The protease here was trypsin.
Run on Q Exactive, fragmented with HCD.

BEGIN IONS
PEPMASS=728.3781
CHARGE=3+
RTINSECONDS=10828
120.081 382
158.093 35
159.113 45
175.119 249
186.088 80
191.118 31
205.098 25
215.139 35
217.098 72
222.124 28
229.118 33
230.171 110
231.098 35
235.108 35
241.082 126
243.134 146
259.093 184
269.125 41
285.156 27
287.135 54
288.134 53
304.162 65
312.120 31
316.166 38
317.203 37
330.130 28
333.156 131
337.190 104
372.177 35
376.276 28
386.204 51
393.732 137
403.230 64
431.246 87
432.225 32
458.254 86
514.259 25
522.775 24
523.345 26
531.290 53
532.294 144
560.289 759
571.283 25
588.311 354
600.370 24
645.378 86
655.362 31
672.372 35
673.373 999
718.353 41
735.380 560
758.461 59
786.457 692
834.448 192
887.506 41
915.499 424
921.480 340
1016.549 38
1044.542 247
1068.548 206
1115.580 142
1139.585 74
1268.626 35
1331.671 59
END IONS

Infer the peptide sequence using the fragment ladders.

The precursor's neutral mass is 2182.112 Da, given m/z 728.3781 and charge 3+.

y series, read from the C-terminus, beginning at water plus a proton (19.018):
y1 175.119: +156.101 = R
y2 304.162: +129.043 = E
y3 403.230: +99.068 = V
y4 531.290: +128.060 = Q
y5 588.311: +57.021 = G
y6 735.380: +147.069 = F
y7 834.448: +99.068 = V
y8 921.480: +87.032 = S
y9 1068.548: +147.068 = F
y10 1139.585: +71.037 = A
y11 1268.626: +129.041 = E
From the end of the y ladder to the whole peptide (MH+): 914.49 = a gap that this step does not resolve

From a start of one proton (1.007), the b ions read from the N-terminal end:
b1 317.203: +316.196 = S with the terminal +229.16
b2 431.246: +114.043 = N
b3 560.289: +129.043 = E
b4 673.373: +113.084 = L/I
b5 786.457: +113.084 = L/I
b6 915.499: +129.042 = E
b7 1044.542: +129.043 = E
b8 1115.580: +71.038 = A

The peptide in the match is (tmt)-SNELLEEAFSVFGQVER, at 2182.111 Da by calculation. These steps cannot tell L from I.

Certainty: 0.99
Fragment annotation: imm. F at 120.08, y(1)-NH3+ at 158.09, y(1)+ at 175.12, GQ internal at 186.09, FG internal at 205.10, EL-CO internal at 215.14, FS-H2O internal at 217.10, VE internal at 229.12, whole tag at 230.17, EE-CO internal at 231.10, FS internal at 235.11, EE-H2O internal at 241.08, EL internal at 243.13, EE internal at 259.09, GQV internal at 285.16, y(2)-NH3+ at 287.14, y(2)+ at 304.16, EEA-H2O internal at 312.12, b(1)+ at 317.20, EEA internal at 330.13, FGQ internal at 333.16, LEE internal at 372.18, y(3)-NH3+ at 386.20, y(3)+ at 403.23, b(2)+ at 431.25, VFGQ internal at 432.23, y(4)-NH3+ at 514.26, y(4)+ at 531.29, a(3)+ at 532.29, b(3)+ at 560.29, y(5)-NH3+ at 571.28, y(5)+ at 588.31, a(4)+ at 645.38, b(4)-H2O+ at 655.36, b(4)+ at 673.37, y(6)-NH3+ at 718.35, y(6)+ at 735.38, a(5)+ at 758.46, b(5)+ at 786.46, y(7)+ at 834.45, a(6)+ at 887.51, b(6)+ at 915.50, y(8)+ at 921.48, a(7)+ at 1016.55, b(7)+ at 1044.54, y(9)+ at 1068.55, b(8)+ at 1115.58, y(10)+ at 1139.59, y(11)+ at 1268.63, b(10)-H2O+ at 1331.67